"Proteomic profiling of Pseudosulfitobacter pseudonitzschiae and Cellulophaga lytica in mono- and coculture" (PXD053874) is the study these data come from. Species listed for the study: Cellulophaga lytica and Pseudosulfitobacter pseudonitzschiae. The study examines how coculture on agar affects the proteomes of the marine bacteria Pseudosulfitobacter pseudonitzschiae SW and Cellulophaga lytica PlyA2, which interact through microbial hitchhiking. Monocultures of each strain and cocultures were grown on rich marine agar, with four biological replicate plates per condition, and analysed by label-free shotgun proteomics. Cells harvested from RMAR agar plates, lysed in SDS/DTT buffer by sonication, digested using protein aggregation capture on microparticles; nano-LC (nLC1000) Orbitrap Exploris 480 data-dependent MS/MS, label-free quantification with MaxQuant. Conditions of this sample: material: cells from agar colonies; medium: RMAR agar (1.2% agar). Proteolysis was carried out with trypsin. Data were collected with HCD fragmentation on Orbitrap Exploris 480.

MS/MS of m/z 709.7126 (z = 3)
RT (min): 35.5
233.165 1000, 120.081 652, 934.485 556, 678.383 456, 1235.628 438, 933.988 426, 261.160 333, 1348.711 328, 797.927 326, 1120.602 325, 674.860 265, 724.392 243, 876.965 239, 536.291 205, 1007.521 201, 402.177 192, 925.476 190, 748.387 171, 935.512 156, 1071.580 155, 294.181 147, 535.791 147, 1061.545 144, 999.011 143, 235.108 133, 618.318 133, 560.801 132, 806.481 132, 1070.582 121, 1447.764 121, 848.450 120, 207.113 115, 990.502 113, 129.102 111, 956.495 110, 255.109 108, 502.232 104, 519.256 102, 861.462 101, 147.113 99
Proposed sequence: IFNGTFVIDGQEKPSSLFK
Est. probability: 0.99
Modified residues: none | Explained intensity: 78% | Residues the ladder does not order: I1-F2, G10-Q11, P14-L17
Fragment annotation: 233.165 a2, 120.081 F immonium, 934.485 y17^2+i, 678.383 y6, 1235.628 y11, 933.988 y17^2, 261.160 b2, 1348.711 y12, 797.927 y14^2, 1120.602 y10, 674.860 y12^2, 724.392 y13^2, 876.965 y16^2, 1007.521 b9, 925.476 y17-NH3^2, 935.512 y8, 294.181 y2, 999.011 y18-NH3^2, 618.318 y11^2, 560.801 y10^2, 806.481 y7, 848.450 y15^2, 990.502 b9-NH3, 129.102 y1-H2O, 147.113 y1